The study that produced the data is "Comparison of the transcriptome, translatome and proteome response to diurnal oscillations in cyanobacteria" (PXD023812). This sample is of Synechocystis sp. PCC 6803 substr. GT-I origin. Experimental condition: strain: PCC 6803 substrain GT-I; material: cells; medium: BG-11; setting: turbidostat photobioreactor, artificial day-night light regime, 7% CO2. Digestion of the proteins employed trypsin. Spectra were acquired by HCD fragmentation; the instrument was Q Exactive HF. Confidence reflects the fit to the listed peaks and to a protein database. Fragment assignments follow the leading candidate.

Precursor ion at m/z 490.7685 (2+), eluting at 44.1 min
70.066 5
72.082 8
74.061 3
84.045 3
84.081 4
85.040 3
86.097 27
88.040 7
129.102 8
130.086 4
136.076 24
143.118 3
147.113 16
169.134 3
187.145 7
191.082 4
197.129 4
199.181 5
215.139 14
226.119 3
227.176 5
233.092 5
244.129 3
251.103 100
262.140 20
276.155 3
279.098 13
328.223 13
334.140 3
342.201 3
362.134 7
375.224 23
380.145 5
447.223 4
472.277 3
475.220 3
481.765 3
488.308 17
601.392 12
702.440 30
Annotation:
147.113 y1+
262.140 y2+
375.224 y3+
488.308 y4+
601.392 y5+
702.440 y6+
279.098 b2+
380.145 b3+
129.102 y1-H2O+
130.086 y1-NH3+
244.129 y2-H2O+
362.134 b3-H2O+
475.220 b4-H2O+
88.040 a1+
251.103 a2+
481.765 prec-H2O++
187.145 int TL-CO
197.129 int TL-H2O
199.181 int LI-CO
215.139 int TL
227.176 int LI
328.223 int TLI
342.201 int IID
74.061 T immonium
84.081 K-NH3 immonium
86.097 L/I immonium
136.076 Y immonium
Call: DYTLIIDK
Confidence: 99%
Mods: none
Monoisotopic mass: 979.5226 Da
Precursor error: -0.2 ppm
Share of listed intensity explained: 88%
Bonds covered: 6 of 7
Protein: Slr1338 protein (slr1338, P74074)
Protein positions: 6-13
Species: Synechocystis sp.
Residues the ladder does not order: D1-Y2